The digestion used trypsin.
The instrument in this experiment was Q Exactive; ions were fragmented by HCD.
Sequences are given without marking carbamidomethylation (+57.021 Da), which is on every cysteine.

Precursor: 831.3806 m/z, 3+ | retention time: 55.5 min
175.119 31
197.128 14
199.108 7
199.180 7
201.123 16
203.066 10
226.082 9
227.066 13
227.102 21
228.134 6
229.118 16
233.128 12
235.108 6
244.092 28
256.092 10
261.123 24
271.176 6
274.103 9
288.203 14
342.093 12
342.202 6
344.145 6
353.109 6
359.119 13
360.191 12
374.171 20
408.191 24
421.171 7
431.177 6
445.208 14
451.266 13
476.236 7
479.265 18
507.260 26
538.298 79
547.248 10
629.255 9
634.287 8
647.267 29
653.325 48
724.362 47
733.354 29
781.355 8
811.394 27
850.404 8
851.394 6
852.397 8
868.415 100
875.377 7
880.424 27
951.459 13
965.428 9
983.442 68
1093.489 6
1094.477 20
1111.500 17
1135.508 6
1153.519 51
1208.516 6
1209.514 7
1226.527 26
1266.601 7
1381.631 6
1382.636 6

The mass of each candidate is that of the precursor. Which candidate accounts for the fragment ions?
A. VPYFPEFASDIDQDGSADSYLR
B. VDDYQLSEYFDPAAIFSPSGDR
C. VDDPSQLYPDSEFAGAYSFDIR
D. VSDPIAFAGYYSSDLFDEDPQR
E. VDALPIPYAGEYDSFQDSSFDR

Select A (VPYFPEFASDIDQDGSADSYLR). A count of matched b and y ions gives 20 for A, 1 for B, 2 for C, 2 for D and 1 for E.

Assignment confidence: near certain
Matched peaks: y1+ 175.119, b2+ 197.128, internal PE-CO 199.108, internal DI-CO 201.123, internal SD 203.066, internal PE 227.102, internal DI 229.118, internal PY-CO 233.128, internal DQ 244.092, internal ASD-H2O 256.092, internal PY 261.123, y2-NH3+ 271.176, internal ASD 274.103, y2+ 288.203, internal DID 344.145, internal DQD 359.119, b3+ 360.191, internal FPE 374.171, internal PYF 408.191, internal FASD 421.171, internal SDID 431.177, internal PEFA 445.208, y3+ 451.266, a4+ 479.265, b4+ 507.260, y4+ 538.298, y10-H2O++ 547.248, internal PYFPE 634.287, internal PEFASD 647.267, y5+ 653.325, y6+ 724.362, b6+ 733.354, internal PYFPEF 781.355, y7+ 811.394, y8-H2O+ 850.404, y8-NH3+ 851.394, y8+ 868.415, b7+ 880.424, b8+ 951.459, y9-H2O+ 965.428, y9+ 983.442, y10-H2O+ 1093.489, y10-NH3+ 1094.477, y10+ 1111.500, b10-H2O+ 1135.508, b10+ 1153.519, y11-H2O+ 1208.516, y11-H2O+ isotope 1209.514, y11+ 1226.527, b11+ 1266.601, b12+ 1381.631, b12+ isotope 1382.636